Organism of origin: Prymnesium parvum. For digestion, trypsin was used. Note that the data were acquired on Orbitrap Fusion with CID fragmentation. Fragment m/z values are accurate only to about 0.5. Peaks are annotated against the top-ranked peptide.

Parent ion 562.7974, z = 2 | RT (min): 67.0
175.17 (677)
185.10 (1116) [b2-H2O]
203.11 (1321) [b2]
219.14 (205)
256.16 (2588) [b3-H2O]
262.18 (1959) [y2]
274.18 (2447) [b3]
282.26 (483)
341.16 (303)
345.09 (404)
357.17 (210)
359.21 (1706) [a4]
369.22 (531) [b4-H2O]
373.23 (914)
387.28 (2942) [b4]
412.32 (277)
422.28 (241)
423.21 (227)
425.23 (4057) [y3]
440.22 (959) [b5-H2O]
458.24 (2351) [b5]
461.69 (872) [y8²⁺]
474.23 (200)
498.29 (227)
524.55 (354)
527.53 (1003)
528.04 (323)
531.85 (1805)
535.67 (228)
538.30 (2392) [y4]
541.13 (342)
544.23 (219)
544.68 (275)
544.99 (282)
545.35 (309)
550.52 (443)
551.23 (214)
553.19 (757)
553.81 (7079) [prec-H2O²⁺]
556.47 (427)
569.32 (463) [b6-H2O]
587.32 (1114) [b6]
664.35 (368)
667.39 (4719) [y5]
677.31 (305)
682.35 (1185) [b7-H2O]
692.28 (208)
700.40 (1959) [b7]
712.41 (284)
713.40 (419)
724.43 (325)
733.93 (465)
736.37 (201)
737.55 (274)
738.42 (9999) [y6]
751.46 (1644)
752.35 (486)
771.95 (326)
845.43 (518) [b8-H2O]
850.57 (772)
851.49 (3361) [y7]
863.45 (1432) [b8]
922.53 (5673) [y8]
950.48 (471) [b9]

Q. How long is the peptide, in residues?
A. The peptide has 10 residues.

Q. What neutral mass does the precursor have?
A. The neutral mass is 1123.580 Da, from (m/z − 1.00728) × 2.

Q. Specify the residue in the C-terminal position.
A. R, that is, arginine.

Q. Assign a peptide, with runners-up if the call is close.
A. TTAIAELYSR (prob. 0.99)

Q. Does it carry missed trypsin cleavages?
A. No site was missed.